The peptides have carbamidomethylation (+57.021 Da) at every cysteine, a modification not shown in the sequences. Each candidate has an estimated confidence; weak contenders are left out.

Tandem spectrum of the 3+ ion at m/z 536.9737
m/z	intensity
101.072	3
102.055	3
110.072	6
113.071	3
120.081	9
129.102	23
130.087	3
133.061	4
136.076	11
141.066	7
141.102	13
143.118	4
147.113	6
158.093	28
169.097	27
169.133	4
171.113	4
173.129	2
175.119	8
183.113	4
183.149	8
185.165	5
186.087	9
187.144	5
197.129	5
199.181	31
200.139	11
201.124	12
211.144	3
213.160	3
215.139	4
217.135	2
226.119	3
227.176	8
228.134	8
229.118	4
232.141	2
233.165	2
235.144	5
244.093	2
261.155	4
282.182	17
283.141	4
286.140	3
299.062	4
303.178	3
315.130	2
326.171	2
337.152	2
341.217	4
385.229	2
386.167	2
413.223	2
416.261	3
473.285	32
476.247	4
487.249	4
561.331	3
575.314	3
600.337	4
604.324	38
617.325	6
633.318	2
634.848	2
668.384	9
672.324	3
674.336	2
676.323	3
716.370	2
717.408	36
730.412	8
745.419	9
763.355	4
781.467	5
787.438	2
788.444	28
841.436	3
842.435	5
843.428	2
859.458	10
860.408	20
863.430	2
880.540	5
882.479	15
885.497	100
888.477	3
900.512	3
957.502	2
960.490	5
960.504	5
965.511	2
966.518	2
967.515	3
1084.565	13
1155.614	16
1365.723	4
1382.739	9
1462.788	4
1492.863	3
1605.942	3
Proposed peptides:
1. IINISSVHGIVGSANK	secure, 99%
Molecular formula: C70H121N21O22
Monoisotopic mass: 1607.8995 Da
Mass error: -0.1 ppm
Explained intensity: 19%
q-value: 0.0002
Source protein: 3-oxoacyl-[acyl-carrier-protein] reductase (Tb10.389.1850, Q389E9)
Protein positions: 136-151
Residues the ladder does not order: S5-V7, G9-I10, G12-A14
Explained peaks: 147.113 (y1) | 261.155 (y2) | 476.247 (y5) | 575.314 (y6) | 745.419 (y8) | 882.479 (y9) | 1155.614 (y12) | 634.848 (y13(2+)) | 1382.739 (y14) | 227.176 (b2) | 341.217 (b3) | 1462.788 (b15) | 129.102 (y1-18) | 130.087 (y1-17) | 1365.723 (y14-17) | 199.181 (a2) | 110.072 (immonium H)

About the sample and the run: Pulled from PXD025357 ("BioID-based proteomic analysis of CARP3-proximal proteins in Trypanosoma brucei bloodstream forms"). Material from Trypanosoma brucei was analysed. The sample: material: cells; time: bloodstream form. Proteins were cut into peptides with trypsin. The instrument was Q Exactive. Where isotope peaks gave a fragment's charge, it was converted to its singly charged m/z.